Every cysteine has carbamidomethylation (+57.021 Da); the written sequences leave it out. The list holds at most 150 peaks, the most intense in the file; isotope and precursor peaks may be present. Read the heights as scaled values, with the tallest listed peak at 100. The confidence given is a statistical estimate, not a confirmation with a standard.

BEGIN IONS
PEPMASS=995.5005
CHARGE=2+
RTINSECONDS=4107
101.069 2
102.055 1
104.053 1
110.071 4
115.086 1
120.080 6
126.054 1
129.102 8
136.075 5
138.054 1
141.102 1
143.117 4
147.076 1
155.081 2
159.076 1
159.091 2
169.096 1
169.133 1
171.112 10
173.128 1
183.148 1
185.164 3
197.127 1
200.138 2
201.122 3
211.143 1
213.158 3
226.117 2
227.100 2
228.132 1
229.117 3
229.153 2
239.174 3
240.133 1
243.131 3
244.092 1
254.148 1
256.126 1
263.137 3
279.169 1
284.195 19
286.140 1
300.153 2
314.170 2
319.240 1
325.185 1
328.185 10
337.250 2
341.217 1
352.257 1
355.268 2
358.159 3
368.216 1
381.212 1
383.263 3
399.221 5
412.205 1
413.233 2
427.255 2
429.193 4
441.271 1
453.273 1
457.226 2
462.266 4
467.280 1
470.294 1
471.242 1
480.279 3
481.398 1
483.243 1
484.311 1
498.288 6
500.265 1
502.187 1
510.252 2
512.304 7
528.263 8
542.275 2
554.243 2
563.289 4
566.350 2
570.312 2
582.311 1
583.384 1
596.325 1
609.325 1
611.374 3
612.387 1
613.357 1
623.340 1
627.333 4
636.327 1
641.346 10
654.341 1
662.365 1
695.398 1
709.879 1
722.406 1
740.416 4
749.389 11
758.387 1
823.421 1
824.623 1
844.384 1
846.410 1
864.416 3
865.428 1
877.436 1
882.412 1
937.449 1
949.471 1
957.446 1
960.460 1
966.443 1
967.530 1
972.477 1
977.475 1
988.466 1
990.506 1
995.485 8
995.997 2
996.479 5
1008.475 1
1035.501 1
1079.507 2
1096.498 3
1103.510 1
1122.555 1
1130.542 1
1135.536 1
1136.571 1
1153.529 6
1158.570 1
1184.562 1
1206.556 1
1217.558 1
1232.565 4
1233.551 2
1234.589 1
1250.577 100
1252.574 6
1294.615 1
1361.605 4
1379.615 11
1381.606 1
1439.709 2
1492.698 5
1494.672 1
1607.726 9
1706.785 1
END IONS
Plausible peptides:
#1 AVLVDLEPGTMDSVRSGPF (confidence 99%)
Modified residues: none | Calculated mass: 1988.9877 Da | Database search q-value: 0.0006
Ion assignments: y2 at 263.137 | y5 at 563.289 | y6 at 662.365 | y7 at 749.389 | y8 at 864.416 | y10 at 1096.498 | y11 at 1153.529 | y12 at 1250.577 | y13 at 1379.615 | y14 at 1492.698 | y15 at 1607.726 | y16 at 1706.785 | b2 at 171.112 | b3 at 284.195 | b4 at 383.263 | b5 at 498.288 | b6 at 611.374 | b7 at 740.416 | y8-H2O at 846.410 | y12-H2O at 1232.565 | y12-NH3 at 1233.551 | y13-H2O at 1361.605 | b5-H2O at 480.279 | b7-H2O at 722.406 | a2 at 143.117 | a4 at 355.268 | a5 at 470.294 | int PG at 155.081 | int GT at 159.076 | int VL-CO at 185.164 | int DL-CO at 201.122 | int VL at 213.158 | int EP at 227.100 | int DL at 229.117 | int LE at 243.131 | int PGT at 256.126 | int LVD at 328.185 | int DLE at 358.159 | int VLVD at 427.255 | int LVDL at 441.271 | int VDLE at 457.226 | Imm-E at 102.055 | Imm-M at 104.053 | Imm-F at 120.080

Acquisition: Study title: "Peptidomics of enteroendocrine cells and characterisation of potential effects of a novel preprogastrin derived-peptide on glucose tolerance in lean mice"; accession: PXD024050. This sample is of Mus musculus origin. Keep in mind that nobody digested this sample with a protease before measuring it. Measured on Q Exactive.